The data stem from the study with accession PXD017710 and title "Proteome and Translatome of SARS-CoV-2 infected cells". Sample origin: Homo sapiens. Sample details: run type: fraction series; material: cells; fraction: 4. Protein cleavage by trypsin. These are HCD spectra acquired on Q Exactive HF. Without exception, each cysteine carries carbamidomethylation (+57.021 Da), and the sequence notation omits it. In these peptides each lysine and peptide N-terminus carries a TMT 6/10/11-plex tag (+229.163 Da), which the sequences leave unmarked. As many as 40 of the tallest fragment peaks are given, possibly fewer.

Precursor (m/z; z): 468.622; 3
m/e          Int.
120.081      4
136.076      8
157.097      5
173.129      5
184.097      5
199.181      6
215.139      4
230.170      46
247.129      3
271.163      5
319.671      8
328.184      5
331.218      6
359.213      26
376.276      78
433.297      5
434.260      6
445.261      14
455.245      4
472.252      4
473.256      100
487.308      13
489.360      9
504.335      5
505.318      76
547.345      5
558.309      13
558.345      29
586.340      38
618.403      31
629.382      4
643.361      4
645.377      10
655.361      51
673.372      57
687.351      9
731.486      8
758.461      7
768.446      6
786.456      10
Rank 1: ENISLLEK
Probability: 0.99
PTMs: only the fixed ones; Molecular formula: C57[13C]8H112N12[15N]2O19; Backbone bonds with an ion: 7 of 7; Protein: Early endosome antigen 1 (EEA1, Q15075); Residues: 537-544; Observed mass: 1402.844 Da
Peak labels: {"230.170": "intact tag", "331.218": "a1+", "359.213": "b1+", "376.276": "y1+", "445.261": "a2+", "455.245": "b2-H2O+", "473.256": "b2+", "487.308": "y2-H2O+", "505.318": "y2+", "558.345": "a3+", "586.340": "b3+", "618.403": "y3+", "645.377": "a4+", "655.361": "b4-H2O+", "673.372": "b4+", "731.486": "y4+", "758.461": "a5+", "768.446": "b5-H2O+", "786.456": "b5+"}